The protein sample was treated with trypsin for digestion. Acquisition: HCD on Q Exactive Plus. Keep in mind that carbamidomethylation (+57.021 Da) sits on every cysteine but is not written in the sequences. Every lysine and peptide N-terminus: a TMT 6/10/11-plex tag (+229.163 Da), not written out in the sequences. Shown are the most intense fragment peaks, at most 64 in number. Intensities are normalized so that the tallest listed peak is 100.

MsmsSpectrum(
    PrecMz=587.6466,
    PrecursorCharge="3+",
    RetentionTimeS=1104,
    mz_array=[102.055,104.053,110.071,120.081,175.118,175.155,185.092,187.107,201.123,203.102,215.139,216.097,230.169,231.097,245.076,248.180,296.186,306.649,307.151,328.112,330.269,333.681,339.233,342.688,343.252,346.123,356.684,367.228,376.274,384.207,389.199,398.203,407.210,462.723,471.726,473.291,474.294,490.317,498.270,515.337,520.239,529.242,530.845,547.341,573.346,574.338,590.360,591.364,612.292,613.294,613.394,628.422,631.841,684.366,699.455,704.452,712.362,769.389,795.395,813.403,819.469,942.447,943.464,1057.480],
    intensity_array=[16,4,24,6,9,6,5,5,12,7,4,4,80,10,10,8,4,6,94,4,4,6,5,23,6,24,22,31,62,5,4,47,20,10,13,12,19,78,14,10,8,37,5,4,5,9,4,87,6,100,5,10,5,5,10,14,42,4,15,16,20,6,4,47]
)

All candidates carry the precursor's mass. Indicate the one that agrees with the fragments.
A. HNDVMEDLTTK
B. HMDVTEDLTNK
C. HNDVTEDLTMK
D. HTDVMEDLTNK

Choice B (HMDVTEDLTNK).

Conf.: 99%
Peak assignments: 102.06 (immonium E) | 104.05 (immonium M) | 110.07 (immonium H) | 201.12 (internal-VT) | 203.10 (internal-TE-28) | 215.14 (internal-LT) | 216.10 (internal-TN) | 230.17 (intact tag) | 231.10 (internal-TE) | 245.08 (internal-ED) | 296.19 (y_3^2) | 307.15 (b_3^2) | 328.11 (internal-TED-18) | 339.23 (a_1) | 346.12 (internal-TED) | 356.68 (b_4^2) | 367.23 (b_1) | 376.27 (y_1) | 398.20 (b_5-18^2) | 407.21 (b_5^2) | 462.72 (b_6-18^2) | 471.73 (b_6^2) | 473.29 (y_2-17) | 490.32 (y_2) | 498.27 (b_2) | 520.24 (b_7-18^2) | 529.24 (b_7^2) | 573.35 (y_3-18) | 574.34 (y_3-17) | 591.36 (y_3) | 613.29 (b_3) | 684.37 (a_4) | 704.45 (y_4) | 712.36 (b_4) | 795.40 (b_5-18) | 813.40 (b_5) | 819.47 (y_5) | 942.45 (b_6) | 1057.48 (b_7)